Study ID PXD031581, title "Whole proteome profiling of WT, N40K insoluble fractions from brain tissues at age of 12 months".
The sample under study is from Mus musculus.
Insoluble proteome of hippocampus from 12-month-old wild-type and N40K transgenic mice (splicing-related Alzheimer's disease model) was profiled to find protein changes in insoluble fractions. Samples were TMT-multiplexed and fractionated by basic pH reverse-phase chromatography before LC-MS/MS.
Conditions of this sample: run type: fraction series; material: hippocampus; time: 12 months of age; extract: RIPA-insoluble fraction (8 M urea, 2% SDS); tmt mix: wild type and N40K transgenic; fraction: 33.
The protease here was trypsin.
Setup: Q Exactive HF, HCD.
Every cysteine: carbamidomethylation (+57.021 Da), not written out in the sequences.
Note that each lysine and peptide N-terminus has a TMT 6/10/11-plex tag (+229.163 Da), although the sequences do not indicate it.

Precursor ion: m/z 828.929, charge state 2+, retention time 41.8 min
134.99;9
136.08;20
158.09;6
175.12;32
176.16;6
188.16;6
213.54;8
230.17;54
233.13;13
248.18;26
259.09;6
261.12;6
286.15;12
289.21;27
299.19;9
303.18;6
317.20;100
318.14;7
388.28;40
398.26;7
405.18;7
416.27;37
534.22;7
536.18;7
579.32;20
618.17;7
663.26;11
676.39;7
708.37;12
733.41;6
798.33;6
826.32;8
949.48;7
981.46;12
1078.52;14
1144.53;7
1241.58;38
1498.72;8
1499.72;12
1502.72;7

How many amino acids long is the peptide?
Peptide length = 12 residues.

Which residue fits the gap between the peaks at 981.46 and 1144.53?
The distance between the peaks is 163.07, which fits the residue mass of tyrosine (Y), 163.06.

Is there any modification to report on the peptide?
No modification to report.

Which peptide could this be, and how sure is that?
SVPYGSEEYLQR
Posterior probability: 0.99
Lower-ranked matches: none

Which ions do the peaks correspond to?
m/z 175.12: y(1)
m/z 303.18: y(2)
m/z 579.32: y(4)
m/z 708.37: y(5)
m/z 981.46: y(8)
m/z 1144.53: y(9)
m/z 317.20: b(1)
m/z 416.27: b(2)
m/z 676.39: b(4)
m/z 733.41: b(5)
m/z 949.48: b(7)
m/z 1078.52: b(8)
m/z 1241.58: b(9)
m/z 158.09: y(1)-NH3
m/z 286.15: y(2)-NH3
m/z 398.26: b(2)-H2O
m/z 289.21: a(1)
m/z 388.28: a(2)
m/z 233.13: int. PY-CO
m/z 259.09: int. EE
m/z 261.12: int. PY
m/z 318.14: int. PYG
m/z 405.18: int. PYGS
m/z 534.22: int. PYGSE
m/z 663.26: int. PYGSEE
m/z 136.08: imm(Y)
m/z 230.17: intact tag

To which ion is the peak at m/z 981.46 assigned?
m/z 981.46, ion y(8), the last 8 residues (GSEEYLQR), charge 1+.

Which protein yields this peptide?
AarF domain-containing protein kinase 1 (Adck1, Q9D0L4), residues 59 to 70.